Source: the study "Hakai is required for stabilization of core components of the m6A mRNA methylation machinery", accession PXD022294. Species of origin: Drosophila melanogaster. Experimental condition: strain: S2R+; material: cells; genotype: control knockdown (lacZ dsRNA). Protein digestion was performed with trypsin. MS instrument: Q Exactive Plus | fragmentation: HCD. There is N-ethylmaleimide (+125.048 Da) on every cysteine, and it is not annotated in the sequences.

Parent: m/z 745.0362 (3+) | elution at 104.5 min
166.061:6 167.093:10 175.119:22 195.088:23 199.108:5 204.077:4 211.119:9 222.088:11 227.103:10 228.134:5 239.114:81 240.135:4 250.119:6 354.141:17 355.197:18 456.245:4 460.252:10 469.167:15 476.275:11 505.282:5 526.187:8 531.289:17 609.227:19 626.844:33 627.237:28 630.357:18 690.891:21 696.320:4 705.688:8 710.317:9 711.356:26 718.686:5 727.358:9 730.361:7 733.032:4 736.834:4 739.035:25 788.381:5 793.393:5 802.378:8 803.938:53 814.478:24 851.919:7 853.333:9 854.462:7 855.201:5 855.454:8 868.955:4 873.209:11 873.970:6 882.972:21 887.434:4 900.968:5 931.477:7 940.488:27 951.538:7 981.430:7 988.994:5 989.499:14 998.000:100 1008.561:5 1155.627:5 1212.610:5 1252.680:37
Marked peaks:
y1+ 175.119
y4+ 460.252
y5+ 531.289
y6+ 630.357
y8+ 814.478
y9+ 951.538
y9++ 476.275
y10+ 1008.561
y11+ 1155.627
y12+ 1252.680
y12++ 626.844
y13++ 690.891
y15++ 803.938
y16++ 854.462
y17++ 882.972
y18++ 940.488
y19++ 998.000
y20+++ 711.356
b2+ 239.114
b3+ 354.141
b4+ 469.167
b5+ 526.187
b6+ 627.237
b8+ 853.333
b9+ 981.430
b13++ 710.317
b15++ 802.378
b16++ 851.919
b17++ 887.434
y17-H2O++ 873.970
y18-H2O++ 931.477
y19-H2O++ 988.994
b6-H2O+ 609.227
b14-H2O++ 736.834
a2+ 211.119
p-H2O+++ 739.035
int GH-CO 167.093
int GH 195.088
int TP 199.108
int PE 227.103
int VAG 228.134
int PEK 355.197
int TPEK 456.245
Top hit: THDDGTPEKPFGHALVAGIDR - 0.99
PTMs: none | Theoretical neutral mass: 2232.0923 Da | Precursor error: -2.5 ppm | Backbone bonds with an ion: 16 of 20 | Species: Drosophila melanogaster | Precursor neutral mass: 2232.087 Da